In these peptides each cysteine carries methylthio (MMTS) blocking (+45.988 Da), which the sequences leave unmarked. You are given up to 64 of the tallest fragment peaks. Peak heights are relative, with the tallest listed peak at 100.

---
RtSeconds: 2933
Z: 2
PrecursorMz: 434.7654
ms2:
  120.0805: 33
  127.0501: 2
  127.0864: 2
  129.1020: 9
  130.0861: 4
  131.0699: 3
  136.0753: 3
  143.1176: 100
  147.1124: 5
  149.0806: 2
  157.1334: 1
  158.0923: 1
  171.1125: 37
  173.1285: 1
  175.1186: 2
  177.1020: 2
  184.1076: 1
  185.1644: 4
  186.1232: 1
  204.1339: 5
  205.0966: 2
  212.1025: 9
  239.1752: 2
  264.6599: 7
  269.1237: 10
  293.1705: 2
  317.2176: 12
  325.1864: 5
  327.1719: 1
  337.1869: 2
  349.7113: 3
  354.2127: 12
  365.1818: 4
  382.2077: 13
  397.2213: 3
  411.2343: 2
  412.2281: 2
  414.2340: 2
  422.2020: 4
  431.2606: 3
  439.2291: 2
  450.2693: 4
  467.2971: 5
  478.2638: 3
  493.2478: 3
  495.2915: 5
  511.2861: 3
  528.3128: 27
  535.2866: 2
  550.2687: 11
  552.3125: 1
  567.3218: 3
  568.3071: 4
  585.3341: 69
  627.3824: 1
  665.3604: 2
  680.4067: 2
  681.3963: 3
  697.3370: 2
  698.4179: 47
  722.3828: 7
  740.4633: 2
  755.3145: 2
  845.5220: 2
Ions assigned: 147.1124 y1 | 204.1339 y2 | 317.2176 y3 | 431.2606 y4 | 528.3128 y5 | 264.6599 y5++ | 585.3341 y6 | 293.1705 y6++ | 698.4179 y7 | 349.7113 y7++ | 171.1125 b2 | 552.3125 b6 | 129.1020 y1-H2O | 130.0861 y1-NH3 | 186.1232 y2-H2O | 414.2340 y4-NH3 | 511.2861 y5-NH3 | 568.3071 y6-NH3 | 681.3963 y7-NH3 | 535.2866 b6-NH3 | 143.1176 a2 | 184.1076 int. PN-CO | 212.1025 int. PN | 269.1237 int. GPN | 325.1864 int. PNL | 382.2077 int. IGPN
Rank 1: AVIGPNLGK
Confidence in the match: near certain
Formula: C39H69N11O11; Calculated monoisotopic mass: 867.5178 Da; Error: -1.8 ppm; Explained intensity: 72%; Backbone bonds with an ion: 7 of 8; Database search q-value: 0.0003; Observed mass: 867.516 Da

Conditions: Taxon: Marchantia polymorpha. Digestion: trypsin. Fragmentation: HCD; instrument: Orbitrap Exploris 480.